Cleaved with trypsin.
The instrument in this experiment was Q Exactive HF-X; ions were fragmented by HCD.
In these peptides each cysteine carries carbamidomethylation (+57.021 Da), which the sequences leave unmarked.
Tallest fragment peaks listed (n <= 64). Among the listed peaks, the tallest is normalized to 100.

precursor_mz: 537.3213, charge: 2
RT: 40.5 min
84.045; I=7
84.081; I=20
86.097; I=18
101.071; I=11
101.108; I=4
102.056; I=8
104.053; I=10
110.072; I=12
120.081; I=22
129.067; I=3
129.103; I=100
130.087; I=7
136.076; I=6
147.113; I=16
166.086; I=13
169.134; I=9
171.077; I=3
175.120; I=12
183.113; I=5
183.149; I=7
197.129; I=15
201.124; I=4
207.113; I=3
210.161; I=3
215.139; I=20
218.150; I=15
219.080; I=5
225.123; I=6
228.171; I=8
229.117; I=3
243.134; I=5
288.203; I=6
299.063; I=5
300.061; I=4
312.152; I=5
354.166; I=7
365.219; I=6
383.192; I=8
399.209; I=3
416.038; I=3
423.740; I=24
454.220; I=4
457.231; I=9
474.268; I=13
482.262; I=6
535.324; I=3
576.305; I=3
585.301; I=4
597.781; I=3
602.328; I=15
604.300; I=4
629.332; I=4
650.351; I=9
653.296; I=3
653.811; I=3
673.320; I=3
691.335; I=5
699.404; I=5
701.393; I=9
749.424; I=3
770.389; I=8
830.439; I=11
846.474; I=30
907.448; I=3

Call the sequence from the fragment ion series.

With m/z 537.3213 and charge 2+, the precursor has a neutral mass of 1072.628 Da.

With water plus a proton (19.018) as the starting point, the y ladder from the C-terminus reads:
y1 147.113: +128.095 = K
y2 218.150: +71.037 = A
y3 365.219: +147.069 = F
y5 535.324: +170.105 = a gap that fits A + V, or G + L/I (order open)
y6 650.351: +115.027 = D
y7 749.424: +99.073 = V
y8 846.474: +97.050 = P
From the last y ion up to MH+: 227.16 = a gap that fits K + V (order open)

That gives {227.16}PVD{170.105}FAK; these steps do not settle the rest.

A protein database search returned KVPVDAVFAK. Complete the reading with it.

227.16 Da is KV, whose residues add up to 227.163.
170.105 Da is AV, whose residues add up to 170.106.
Peptide mass: 1072.628 Da (calculated).

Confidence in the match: 99%
Ions assigned:
84.081 imm K-NH3
101.108 a1
120.081 imm F
129.103 y1-H2O
130.087 y1-NH3
147.113 y1
201.124 y2-NH3
210.161 b2-H2O
218.150 y2
228.171 b2
365.219 y3
383.192 internal PVDA
423.740 y8 2+
482.262 internal PVDAV
535.324 y5
629.332 internal PVDAVF
650.351 y6
749.424 y7
846.474 y8